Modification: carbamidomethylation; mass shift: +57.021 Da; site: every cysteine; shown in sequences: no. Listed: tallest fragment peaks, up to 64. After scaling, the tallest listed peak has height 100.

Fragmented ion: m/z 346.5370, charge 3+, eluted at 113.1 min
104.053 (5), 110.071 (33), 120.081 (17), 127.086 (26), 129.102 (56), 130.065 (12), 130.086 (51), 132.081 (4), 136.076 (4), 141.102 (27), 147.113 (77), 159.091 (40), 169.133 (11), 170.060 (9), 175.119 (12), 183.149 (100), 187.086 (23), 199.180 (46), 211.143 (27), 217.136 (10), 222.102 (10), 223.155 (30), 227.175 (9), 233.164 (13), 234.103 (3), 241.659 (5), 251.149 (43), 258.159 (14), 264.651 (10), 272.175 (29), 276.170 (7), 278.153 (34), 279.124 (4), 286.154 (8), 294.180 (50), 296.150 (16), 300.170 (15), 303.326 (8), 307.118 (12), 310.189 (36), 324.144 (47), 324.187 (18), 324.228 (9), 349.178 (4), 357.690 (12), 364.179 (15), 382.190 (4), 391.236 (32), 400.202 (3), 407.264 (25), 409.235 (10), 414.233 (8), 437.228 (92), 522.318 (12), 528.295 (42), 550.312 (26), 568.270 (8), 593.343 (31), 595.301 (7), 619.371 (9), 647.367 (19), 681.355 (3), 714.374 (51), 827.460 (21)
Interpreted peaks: immonium M 104.053, immonium H 110.071, y1-H2O 129.102, y1-NH3 130.086, y1 147.113, immonium W 159.091, a2 183.149, internal IL-CO 199.180, b2 211.143, internal HI-CO 223.155, internal IL 227.175, internal HI 251.149, y4^2 264.651, internal LW-CO 272.175, y2 278.153, internal WH-CO 296.150, internal LW 300.170, internal WH 324.144, b5^2 324.187, b3 324.228, y5-NH3^2 349.178, y5^2 357.690, internal HIM 382.190, y3 391.236, y6^2 414.233, internal LWH 437.228, y4 528.295, internal ILWH 550.312, internal WHIM 568.270, a5 619.371, b5 647.367, y5 714.374, y6 827.460
ID: PILWHIMK (prob. 99%)
Modifications: none
Chemical formula: C51H80N12O9S
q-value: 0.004
Observed mass: 1036.589 Da

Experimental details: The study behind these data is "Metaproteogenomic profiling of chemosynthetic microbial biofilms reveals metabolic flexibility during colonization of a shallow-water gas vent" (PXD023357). Recorded for this sample: organism: microbial mat metagenome (Epsilon- and Gammaproteobacteria); material: filamentous microbial biofilm; setting: shallow-water marine gas vent, about 3 m depth; extract: total protein, Laemmli buffer and urea, in-gel trypsin digest; method: label-free nanoLC-MS/MS, C18, Q Exactive HF, data-dependent acquisition. The proteins underwent trypsin digestion.